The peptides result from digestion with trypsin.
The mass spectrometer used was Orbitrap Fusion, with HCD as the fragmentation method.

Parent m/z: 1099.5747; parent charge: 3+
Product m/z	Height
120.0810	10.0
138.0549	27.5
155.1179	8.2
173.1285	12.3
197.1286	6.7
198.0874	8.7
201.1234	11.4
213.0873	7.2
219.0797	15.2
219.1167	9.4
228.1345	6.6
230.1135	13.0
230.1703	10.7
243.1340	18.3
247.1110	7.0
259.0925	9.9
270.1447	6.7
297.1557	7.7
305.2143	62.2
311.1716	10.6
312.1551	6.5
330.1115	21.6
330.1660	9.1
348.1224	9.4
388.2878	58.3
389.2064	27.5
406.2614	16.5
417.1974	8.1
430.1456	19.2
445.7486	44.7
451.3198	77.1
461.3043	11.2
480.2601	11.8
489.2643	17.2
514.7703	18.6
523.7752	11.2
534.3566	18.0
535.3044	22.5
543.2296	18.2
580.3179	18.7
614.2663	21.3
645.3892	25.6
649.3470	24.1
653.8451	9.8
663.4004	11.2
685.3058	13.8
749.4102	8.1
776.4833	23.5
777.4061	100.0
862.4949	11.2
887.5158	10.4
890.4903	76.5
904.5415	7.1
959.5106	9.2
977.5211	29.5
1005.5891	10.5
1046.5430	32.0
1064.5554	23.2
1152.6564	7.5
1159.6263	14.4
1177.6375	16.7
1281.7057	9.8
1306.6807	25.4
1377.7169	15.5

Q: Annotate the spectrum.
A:
m/z 451.3198: y1+
m/z 406.2614: b1+
m/z 535.3044: b2+
m/z 649.3470: b3+
m/z 777.4061: b4+
m/z 890.4903: b5+
m/z 977.5211: b6+
m/z 1064.5554: b7+
m/z 1177.6375: b8+
m/z 1306.6807: b9+
m/z 1377.7169: b10+
m/z 534.3566: y2-CH4SO+
m/z 663.4004: y3-CH4SO+
m/z 776.4833: y4-CH4SO+
m/z 904.5415: y5-CH4SO+
m/z 1005.5891: y6-CH4SO+
m/z 1152.6564: y7-CH4SO+
m/z 1281.7057: y8-CH4SO+
m/z 959.5106: b6-H2O+
m/z 1046.5430: b7-H2O+
m/z 1159.6263: b8-H2O+
m/z 749.4102: a4+
m/z 862.4949: a5+
m/z 312.1551: internal-SLE-H2O
m/z 330.1115: internal-EAM(+15.99)-H2O
m/z 330.1660: internal-SLE
m/z 348.1224: internal-EAM(+15.99)
m/z 417.1974: internal-SSLE
m/z 120.0810: Imm-F
m/z 305.2143: cleaved tag

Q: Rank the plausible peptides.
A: (+304.21)-TENQISSLEAM(+15.99)VQSIEFTQIEM(+15.99)K(+304.21) [fairly confident, 90%]

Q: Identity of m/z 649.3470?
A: m/z 649.3470 is assigned as b3+, that is, the first 3 residues (TEN), charge 1+.

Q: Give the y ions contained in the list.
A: y1.

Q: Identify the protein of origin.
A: Charged multivesicular body protein 6 (Chmp6, A0A8I6AQ75), residues 77 to 99.